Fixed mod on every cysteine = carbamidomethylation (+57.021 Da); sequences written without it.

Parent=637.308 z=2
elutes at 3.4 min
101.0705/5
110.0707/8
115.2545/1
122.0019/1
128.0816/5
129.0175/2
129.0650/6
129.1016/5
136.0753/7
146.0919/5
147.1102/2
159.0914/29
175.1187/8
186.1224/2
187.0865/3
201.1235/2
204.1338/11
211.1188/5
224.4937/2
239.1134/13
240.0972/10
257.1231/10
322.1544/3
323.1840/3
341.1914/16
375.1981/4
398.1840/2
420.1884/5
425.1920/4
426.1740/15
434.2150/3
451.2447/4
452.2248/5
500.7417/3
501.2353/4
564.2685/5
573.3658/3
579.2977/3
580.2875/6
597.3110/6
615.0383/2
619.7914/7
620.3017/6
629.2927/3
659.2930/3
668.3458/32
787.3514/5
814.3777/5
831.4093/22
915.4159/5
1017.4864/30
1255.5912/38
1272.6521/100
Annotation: 147.1102 = y1 +K, 204.1338 = y2 +G, 341.1914 = y3 +H, 597.3110 = y5 +QQ, 668.3458 = y6 +A, 831.4093 = y7 +Y, 1017.4864 = y8 +W, 257.1231 = b2 +QQ, 129.1016 = y1-18, 186.1224 = y2-18, 323.1840 = y3-18, 452.2248 = y4-17, 580.2875 = y5-17, 814.3777 = y7-17, 239.1134 = b2-18, 240.0972 = b2-17, 425.1920 = b3-18, 426.1740 = b3-17, 659.2930 = b5-18, 787.3514 = b6-18, 915.4159 = b7-18, 101.0705 = a1, 110.0707 = imm. H, 136.0753 = imm. Y, 159.0914 = imm. W
Shortlist:
  QQWYAQQHGK (high, 99%)
Modified residues: none; Calculated monoisotopic mass: 1272.6000 Da; Intensity explained: 52%; Bond coverage: 7 of 9

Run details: Enzyme used for proteolysis: trypsin. Data were collected on Orbitrap Fusion Lumos.